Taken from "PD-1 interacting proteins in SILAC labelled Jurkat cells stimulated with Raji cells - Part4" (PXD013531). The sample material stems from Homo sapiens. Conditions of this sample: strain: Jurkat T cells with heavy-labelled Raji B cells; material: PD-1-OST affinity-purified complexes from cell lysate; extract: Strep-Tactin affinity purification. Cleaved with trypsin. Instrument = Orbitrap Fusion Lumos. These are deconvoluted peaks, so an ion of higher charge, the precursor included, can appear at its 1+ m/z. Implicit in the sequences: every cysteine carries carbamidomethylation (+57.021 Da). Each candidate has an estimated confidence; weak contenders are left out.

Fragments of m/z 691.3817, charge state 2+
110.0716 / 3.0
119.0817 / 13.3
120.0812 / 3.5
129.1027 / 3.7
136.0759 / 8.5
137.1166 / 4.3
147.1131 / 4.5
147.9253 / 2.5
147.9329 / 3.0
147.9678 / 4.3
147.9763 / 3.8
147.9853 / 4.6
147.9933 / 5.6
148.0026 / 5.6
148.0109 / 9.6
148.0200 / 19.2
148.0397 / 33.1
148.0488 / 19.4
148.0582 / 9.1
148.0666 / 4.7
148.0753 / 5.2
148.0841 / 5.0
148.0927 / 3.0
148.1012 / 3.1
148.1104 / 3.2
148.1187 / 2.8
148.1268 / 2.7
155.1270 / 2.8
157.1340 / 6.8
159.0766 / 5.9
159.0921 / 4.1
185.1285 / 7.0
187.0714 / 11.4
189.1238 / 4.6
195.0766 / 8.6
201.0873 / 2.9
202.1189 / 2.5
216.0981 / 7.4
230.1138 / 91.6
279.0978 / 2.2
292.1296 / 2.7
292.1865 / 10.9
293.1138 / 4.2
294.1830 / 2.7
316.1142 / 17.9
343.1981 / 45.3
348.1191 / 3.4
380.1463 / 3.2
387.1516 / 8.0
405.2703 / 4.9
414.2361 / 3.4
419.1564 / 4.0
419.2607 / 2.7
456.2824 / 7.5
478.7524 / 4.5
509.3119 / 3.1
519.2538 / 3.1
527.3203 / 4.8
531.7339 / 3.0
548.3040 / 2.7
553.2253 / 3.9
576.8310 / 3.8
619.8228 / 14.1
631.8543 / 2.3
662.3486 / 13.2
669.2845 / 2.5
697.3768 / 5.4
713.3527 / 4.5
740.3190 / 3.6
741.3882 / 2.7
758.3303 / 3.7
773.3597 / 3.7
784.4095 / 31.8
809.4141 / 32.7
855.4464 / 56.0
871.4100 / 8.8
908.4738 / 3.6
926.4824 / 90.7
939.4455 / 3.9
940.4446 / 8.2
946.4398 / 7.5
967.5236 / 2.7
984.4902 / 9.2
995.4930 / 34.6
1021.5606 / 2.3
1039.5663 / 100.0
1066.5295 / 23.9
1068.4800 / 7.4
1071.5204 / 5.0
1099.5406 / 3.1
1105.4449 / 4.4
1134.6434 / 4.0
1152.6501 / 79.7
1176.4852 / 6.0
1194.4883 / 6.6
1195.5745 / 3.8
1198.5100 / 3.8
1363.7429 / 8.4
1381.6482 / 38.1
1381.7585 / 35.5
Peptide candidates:
1. TQILAASYELHK[Label:13C(6)15N(2)] | 99%
Chemical formula: C56[13C]6H100N14[15N]2O19 | Theoretical neutral mass: 1380.7493 Da | Precursor mass error: -0.3 ppm | Explained intensity: 54% | Backbone bonds with an ion: 9 of 11 | Organism: Homo sapiens
Ion assignments:
H immonium 110.0716
Y immonium 136.0759
y1-18 137.1166
y1 155.1270
int LA-28 157.1340
int AS 159.0766
int LA 185.1285
a2 202.1189
b2 230.1138
y2 292.1865
int YE 293.1138
b3 343.1981
int SYE 380.1463
y3 405.2703
b4 456.2824
b5-18 509.3119
b5 527.3203
y10^2 576.8310
y11-18^2 631.8543
y5 697.3768
y6 784.4095
y7 855.4464
y8-18 908.4738
y8 926.4824
y9-18 1021.5606
y9 1039.5663
y10-18 1134.6434
y10 1152.6501
precursor 1381.7585